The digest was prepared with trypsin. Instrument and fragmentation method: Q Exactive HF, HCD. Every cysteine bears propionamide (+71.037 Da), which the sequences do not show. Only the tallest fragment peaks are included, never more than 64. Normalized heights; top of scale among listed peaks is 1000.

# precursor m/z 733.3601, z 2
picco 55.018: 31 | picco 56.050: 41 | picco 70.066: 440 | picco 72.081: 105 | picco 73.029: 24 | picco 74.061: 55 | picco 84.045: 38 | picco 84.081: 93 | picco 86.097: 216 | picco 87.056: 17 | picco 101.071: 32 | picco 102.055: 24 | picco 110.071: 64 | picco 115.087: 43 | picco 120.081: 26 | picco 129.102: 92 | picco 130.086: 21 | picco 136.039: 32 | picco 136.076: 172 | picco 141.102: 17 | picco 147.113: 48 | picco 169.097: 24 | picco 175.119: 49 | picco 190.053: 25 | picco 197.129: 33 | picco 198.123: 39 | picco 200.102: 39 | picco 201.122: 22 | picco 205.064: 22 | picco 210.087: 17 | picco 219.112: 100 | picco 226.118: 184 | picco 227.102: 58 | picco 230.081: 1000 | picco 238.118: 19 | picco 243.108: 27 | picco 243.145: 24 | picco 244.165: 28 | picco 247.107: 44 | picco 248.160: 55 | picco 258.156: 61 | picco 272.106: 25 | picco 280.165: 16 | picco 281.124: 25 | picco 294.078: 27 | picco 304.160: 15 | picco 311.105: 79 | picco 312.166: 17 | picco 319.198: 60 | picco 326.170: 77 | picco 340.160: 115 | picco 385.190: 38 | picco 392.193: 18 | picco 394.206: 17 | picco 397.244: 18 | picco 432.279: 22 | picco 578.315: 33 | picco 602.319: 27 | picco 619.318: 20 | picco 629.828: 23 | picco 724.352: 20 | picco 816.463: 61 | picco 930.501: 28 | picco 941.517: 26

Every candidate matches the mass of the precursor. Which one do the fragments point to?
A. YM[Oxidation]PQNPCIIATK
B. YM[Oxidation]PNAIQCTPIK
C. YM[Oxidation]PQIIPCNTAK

YM[Oxidation]PQNPCIIATK, candidate A. Matches (b and y ions) = 8 for A, 3 for B and 5 for C.

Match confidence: 99%
Peak labels:
70.066 imm. P
74.061 imm. T
84.045 imm. Q-NH3
84.081 imm. K-NH3
86.097 imm. L/I
87.056 imm. N
101.071 imm. Q
129.102 y1-H2O
130.086 y1-NH3
136.076 imm. Y
147.113 y1
247.107 b2-CH4SO
248.160 y2
311.105 b2
319.198 y3
340.160 int PQN
385.190 int PCI
432.279 y4
578.315 y10++
724.352 parent-H2O++
816.463 y7
930.501 y8